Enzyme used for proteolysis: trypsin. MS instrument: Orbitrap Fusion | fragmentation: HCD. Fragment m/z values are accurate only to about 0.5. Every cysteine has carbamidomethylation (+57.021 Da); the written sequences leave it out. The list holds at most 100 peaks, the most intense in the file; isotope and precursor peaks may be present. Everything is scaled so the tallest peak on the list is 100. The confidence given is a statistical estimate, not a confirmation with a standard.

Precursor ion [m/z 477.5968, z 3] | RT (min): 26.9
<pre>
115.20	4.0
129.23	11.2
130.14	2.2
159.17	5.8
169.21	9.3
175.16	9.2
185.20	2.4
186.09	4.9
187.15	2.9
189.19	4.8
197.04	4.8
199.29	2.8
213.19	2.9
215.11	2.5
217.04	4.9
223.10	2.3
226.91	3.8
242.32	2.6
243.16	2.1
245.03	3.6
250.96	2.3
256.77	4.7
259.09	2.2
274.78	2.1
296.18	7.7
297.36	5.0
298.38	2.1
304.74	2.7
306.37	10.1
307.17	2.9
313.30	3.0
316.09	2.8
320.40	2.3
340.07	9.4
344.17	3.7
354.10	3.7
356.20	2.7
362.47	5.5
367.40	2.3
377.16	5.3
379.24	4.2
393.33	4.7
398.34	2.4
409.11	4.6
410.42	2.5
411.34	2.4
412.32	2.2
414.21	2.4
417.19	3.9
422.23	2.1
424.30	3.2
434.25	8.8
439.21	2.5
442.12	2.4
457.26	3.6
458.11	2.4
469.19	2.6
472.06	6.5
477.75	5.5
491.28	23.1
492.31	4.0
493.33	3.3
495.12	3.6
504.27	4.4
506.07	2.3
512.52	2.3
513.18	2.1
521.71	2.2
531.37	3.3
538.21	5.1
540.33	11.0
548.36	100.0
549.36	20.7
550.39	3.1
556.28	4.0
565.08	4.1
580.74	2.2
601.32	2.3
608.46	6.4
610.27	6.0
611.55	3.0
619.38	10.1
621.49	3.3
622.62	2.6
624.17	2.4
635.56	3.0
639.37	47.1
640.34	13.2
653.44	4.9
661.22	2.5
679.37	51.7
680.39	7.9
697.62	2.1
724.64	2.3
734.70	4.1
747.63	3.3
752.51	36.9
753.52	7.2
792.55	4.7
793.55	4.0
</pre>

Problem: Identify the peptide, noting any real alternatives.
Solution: TGGKPVVLMGGGTTR
Confidence in the match: 99%

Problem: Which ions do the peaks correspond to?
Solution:
* 159.17 = b2
* 175.16 = y1
* 340.07 = y7++
* 344.17 = b4
* 434.25 = y4
* 491.28 = y5
* 492.31 = y5 isotope
* 540.33 = b6
* 548.36 = y6
* 549.36 = y6 isotope
* 639.37 = b7
* 640.34 = b7 isotope
* 679.37 = y7
* 680.39 = y7 isotope
* 752.51 = b8
* 753.52 = b8 isotope

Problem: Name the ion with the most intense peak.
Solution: The peak at m/z 548.36 is y6: the last 6 residues (GGGTTR), charge 1+.